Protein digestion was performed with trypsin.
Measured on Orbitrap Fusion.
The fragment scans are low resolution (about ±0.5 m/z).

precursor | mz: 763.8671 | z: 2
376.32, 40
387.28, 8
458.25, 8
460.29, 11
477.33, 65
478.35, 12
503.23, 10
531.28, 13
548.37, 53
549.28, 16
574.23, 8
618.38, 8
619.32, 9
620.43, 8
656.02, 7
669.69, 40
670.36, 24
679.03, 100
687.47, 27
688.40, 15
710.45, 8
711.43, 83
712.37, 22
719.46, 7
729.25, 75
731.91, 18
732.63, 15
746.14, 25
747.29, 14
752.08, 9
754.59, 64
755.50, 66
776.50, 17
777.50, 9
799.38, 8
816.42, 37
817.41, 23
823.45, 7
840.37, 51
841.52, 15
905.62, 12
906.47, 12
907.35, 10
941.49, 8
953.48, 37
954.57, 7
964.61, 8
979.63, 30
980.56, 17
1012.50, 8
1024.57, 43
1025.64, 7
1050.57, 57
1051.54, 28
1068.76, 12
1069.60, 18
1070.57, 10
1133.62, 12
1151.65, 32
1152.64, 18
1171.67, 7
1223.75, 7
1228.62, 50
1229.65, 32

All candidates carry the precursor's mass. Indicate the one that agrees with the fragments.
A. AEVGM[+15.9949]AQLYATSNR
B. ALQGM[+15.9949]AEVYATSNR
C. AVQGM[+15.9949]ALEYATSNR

Choose C, AVQGM[+15.9949]ALEYATSNR.

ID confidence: secure, 99%
Fragment ions: 376.32 y3, 460.29 y4-NH3, 477.33 y4, 478.35 y4 13C, 503.23 b5, 548.37 y5, 549.28 y5 13C, 574.23 b6, 670.36 b7-NH3, 679.03 y12++, 687.47 b7, 688.40 b7 13C, 711.43 y6, 712.37 y6 13C, 719.46 y13-H2O++, 799.38 b8-NH3, 816.42 b8, 817.41 b8 13C, 823.45 y7-NH3, 840.37 y7, 841.52 y7 13C, 953.48 y8, 954.57 y8 13C, 979.63 b9, 980.56 b9 13C, 1024.57 y9, 1025.64 y9 13C, 1050.57 b10, 1051.54 b10 13C, 1133.62 b11-H2O, 1151.65 b11, 1152.64 b11 13C, 1171.67 y10, 1228.62 y11, 1229.65 y11 13C